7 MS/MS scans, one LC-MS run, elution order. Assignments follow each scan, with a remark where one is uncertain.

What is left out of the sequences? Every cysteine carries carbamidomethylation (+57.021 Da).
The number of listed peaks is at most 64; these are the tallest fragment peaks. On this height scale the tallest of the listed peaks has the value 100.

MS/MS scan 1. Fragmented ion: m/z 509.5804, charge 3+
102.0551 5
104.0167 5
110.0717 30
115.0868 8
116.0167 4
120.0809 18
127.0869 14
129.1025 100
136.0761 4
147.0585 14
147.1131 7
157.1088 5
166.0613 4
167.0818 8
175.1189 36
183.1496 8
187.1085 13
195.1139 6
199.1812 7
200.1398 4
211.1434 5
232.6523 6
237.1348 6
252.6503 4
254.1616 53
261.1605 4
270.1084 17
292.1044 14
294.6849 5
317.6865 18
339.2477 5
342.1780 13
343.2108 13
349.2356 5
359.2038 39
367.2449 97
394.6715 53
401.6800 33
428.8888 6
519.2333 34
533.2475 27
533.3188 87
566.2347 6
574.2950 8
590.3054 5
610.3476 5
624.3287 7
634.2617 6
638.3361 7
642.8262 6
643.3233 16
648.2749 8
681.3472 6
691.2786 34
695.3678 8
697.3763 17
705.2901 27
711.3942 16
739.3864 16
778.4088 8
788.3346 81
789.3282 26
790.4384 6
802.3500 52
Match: unassigned

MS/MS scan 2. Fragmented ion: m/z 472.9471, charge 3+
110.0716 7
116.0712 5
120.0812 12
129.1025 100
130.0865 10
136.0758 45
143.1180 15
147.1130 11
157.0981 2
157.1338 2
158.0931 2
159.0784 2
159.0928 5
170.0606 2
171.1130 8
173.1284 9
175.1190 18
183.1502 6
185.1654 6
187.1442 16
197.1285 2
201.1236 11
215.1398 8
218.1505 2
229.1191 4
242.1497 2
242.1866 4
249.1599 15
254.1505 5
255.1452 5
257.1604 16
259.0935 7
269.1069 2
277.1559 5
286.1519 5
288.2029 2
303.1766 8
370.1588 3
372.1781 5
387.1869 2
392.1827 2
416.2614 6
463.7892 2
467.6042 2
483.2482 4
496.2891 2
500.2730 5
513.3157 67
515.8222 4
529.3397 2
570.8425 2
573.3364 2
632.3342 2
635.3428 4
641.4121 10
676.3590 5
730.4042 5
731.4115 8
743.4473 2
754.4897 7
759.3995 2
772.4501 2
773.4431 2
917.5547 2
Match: KE(me)DLYLKPIQR, probability 0.90
Molecular formula: C65H109N17O18; Bond coverage: 9 of 10; Source protein: Elongation factor 2 (EEF2, P13639); Location: 439-449
Assignments: 136.08 (imm. Y); 158.09 (y1-NH3); 175.12 (y1); 254.15 (b2-H2O); 257.16 (y4²⁺); 286.15 (y2-NH3); 303.18 (y2); 370.16 (b3-NH3); 372.18 (int E(me)DL); 387.19 (b3); 392.18 (int DLY); 416.26 (y3); 483.25 (b4-NH3); 496.29 (y4-NH3); 500.27 (b4); 513.32 (y4); 515.82 (y8²⁺); 573.34 (y9²⁺); 641.41 (y5); 754.49 (y6); 759.40 (b6-NH3); 917.55 (y7)

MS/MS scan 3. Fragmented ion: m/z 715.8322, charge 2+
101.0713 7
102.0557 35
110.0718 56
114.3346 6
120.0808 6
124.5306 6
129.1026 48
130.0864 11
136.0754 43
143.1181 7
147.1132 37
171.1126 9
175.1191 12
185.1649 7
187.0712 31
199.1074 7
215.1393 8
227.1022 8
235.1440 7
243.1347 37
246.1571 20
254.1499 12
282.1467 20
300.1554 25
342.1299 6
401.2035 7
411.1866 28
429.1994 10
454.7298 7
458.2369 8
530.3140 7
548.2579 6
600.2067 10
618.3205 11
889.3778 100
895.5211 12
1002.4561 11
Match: EGLELPEDEE(me)EK, probability 0.40 or EGLELPEDEEE(me)K, probability 0.40 or EGLELPEDE(me)EEK, probability 0.10
Assignments, assuming the first: 102.06 (a1); 129.10 (y1-H2O); 130.09 (y1-NH3); 143.12 (int GL-CO); 147.11 (y1); 171.11 (int GL); 187.07 (b2); 199.11 (int PE-CO); 215.14 (int LE-CO); 227.10 (int PE); 243.13 (int LE); 282.15 (b3-H2O); 300.16 (b3); 342.13 (int PED); 401.20 (y3-H2O); 411.19 (b4-H2O); 429.20 (b4); 548.26 (y4); 889.38 (y7); 1002.46 (y8)

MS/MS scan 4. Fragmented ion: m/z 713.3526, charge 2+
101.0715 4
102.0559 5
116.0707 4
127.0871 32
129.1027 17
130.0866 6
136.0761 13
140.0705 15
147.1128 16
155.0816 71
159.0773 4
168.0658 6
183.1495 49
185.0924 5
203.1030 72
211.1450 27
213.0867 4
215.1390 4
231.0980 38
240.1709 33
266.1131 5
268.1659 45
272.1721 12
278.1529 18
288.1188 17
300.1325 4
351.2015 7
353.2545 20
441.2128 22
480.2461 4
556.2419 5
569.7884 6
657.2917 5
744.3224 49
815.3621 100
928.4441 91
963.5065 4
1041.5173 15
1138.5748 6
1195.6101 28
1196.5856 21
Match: ETGDPGGQLVLAGDP, probability 0.65 or another sequence or form, probability 0.35
Assignments: 101.07 (imm. Q); 102.06 (a1); 116.07 (y1); 203.10 (a2); 213.09 (b2-H2O); 231.10 (b2); 288.12 (b3); 1138.57 (b12)

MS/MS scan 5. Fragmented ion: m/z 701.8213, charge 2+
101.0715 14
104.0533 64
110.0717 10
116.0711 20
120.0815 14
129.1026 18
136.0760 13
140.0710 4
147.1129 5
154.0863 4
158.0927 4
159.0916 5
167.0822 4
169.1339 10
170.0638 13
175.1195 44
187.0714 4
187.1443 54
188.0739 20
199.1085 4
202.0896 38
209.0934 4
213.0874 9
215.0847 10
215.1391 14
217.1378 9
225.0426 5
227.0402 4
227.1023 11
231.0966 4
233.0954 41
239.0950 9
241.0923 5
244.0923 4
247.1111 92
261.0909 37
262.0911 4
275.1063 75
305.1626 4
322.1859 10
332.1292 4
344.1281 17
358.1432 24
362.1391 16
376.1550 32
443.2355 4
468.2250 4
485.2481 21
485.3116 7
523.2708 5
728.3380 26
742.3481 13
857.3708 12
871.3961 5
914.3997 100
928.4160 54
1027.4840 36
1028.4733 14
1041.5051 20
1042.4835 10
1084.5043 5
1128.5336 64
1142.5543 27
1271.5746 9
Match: ME(me)TLGENEYFR, probability 0.75 or METLGE(me)NEYFR, probability 0.05 or METLGENE(me)YFR, probability 0.05
Source protein: E3 ubiquitin-protein ligase CBL (CBL, P22681); Location: 106-116
Assignments, assuming the first: 104.05 (imm. M); 120.08 (imm. F); 136.08 (imm. Y); 158.09 (y1-NH3); 175.12 (y1); 187.07 (int GE); 187.14 (int TL-CO); 215.14 (int TL); 244.09 (int EN); 247.11 (a2); 275.11 (b2); 305.16 (y2-NH3); 322.19 (y2); 358.14 (b3-H2O); 376.16 (b3); 468.23 (y3-NH3); 485.25 (y3); 728.34 (y5); 857.37 (y6); 914.40 (y7); 1027.48 (y8); 1128.53 (y9); 1271.57 (y10)

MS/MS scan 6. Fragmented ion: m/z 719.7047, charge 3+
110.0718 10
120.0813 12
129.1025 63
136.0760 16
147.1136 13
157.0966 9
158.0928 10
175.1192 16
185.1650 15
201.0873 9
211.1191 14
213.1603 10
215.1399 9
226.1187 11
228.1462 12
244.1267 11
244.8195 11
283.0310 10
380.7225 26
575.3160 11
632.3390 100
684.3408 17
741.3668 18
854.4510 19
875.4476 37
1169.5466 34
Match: ARPFPDGLAEDIDKGE(me)VSAR, probability 0.85 or another sequence or form, probability 0.15
Molecular formula: C93H149N27O32; Bond coverage: 10 of 19; Source protein: Elongation factor 2 (EEF2, P13639); Location: 606-625
Assignments: 120.08 (imm. F); 158.09 (y1-NH3); 175.12 (y1); 201.09 (int AE); 211.12 (b2-NH3); 228.15 (b2); 380.72 (y7²⁺); 575.32 (y5); 632.34 (y6); 684.34 (b6); 741.37 (b7); 854.45 (b8); 875.45 (y8); 1169.55 (b11)

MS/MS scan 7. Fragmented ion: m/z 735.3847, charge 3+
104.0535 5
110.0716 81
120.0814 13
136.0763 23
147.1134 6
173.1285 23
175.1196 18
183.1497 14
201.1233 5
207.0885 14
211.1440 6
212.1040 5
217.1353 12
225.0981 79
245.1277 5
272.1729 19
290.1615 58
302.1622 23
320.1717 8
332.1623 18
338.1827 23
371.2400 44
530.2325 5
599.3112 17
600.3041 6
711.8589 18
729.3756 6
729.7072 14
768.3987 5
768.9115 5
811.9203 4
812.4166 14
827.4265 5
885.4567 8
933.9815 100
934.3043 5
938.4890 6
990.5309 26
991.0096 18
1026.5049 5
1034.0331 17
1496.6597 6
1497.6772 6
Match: HSLPFSLPSQME(me)PRPDVPR, probability 0.50 or HSLPFSLPSQMEPRPD(me)VPR, probability 0.20 or HSLPFSLPSQMEPR(me)PDVPR, probability 0.10 or another sequence or form, probability 0.20
Source protein: E3 ubiquitin-protein ligase CBL (CBL, P22681); Location: 618-636
Assignments, assuming the first: 104.05 (imm. M); 110.07 (imm. H); 120.08 (imm. F); 173.13 (int SL-CO); 175.12 (y1); 183.15 (int LP-CO); 201.12 (int SL); 207.09 (b2-H2O); 211.14 (int LP); 217.14 (int PF-CO); 225.10 (b2); 245.13 (int PF); 272.17 (y2); 320.17 (b3-H2O); 332.16 (int PFS); 338.18 (b3); 371.24 (y3); 711.86 (y12²⁺); 729.38 (precursor-H2O³⁺); 729.71 (precursor-NH3³⁺); 768.40 (y13²⁺); 811.92 (y14²⁺); 885.46 (y15²⁺); 933.98 (y16²⁺); 990.53 (y17²⁺); 1034.03 (y18²⁺)

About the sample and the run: Organism of origin: Homo sapiens. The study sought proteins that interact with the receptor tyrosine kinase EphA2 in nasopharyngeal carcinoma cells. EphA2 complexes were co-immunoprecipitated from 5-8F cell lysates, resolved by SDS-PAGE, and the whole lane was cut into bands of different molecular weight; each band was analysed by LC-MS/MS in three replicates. Experimental condition: strain: 5-8F nasopharyngeal carcinoma cell line; material: cell lysate; health: nasopharyngeal carcinoma; extract: anti-EphA2 co-immunoprecipitate, SDS-PAGE in-gel tryptic digest. Enzyme: trypsin. Spectra from Q Exactive, fragmentation method HCD.